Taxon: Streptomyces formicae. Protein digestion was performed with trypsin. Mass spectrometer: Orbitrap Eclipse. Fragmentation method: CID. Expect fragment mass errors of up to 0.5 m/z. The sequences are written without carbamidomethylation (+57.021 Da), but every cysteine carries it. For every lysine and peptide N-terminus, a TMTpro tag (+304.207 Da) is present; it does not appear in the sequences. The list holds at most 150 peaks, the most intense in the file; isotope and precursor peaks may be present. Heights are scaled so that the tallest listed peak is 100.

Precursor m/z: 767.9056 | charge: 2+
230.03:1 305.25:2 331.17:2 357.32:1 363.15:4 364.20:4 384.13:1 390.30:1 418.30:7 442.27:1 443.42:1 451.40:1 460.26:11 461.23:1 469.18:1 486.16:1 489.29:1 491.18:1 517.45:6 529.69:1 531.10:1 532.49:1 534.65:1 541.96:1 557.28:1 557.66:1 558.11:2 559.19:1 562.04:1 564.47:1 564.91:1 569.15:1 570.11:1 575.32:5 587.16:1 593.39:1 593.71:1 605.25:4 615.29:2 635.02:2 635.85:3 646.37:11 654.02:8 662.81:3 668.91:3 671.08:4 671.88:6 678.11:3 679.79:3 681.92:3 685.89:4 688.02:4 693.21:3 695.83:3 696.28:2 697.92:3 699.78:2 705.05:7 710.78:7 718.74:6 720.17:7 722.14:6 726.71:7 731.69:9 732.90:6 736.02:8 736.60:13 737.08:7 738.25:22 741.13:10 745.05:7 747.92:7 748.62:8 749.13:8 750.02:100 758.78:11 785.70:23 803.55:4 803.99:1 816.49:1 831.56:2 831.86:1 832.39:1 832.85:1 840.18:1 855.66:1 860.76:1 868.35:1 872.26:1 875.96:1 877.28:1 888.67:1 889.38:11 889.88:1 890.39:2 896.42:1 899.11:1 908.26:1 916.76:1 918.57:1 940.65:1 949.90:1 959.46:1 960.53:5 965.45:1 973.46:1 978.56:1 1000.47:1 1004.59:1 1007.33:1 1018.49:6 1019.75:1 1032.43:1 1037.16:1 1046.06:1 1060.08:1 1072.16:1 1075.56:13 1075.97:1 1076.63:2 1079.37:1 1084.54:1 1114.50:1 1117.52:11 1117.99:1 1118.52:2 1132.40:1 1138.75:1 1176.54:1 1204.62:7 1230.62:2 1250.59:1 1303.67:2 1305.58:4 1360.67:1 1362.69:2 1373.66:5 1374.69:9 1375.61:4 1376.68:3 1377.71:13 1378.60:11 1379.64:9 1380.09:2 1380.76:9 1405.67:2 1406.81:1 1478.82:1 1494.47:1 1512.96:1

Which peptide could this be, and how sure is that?
LVEGQEDEVGR (confidence 0.99)

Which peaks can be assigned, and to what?
1075.56 b7 | 889.38 y8 | 758.78 p-H2O^2 | 460.26 y4 | 1117.52 y10 | 646.37 b3 | 418.30 b1 | 1204.62 b8 | 517.45 b2 | 1018.49 y9 | 960.53 b6 | 575.32 y5 | 803.55 a5 | 331.17 y3 | 461.23 y4+i

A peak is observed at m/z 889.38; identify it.
The ion y8 accounts for m/z 889.38: the last 8 residues (GQEDEVGR), charge 1+.

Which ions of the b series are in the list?
b1, b2, b3, b6, b7 and b8.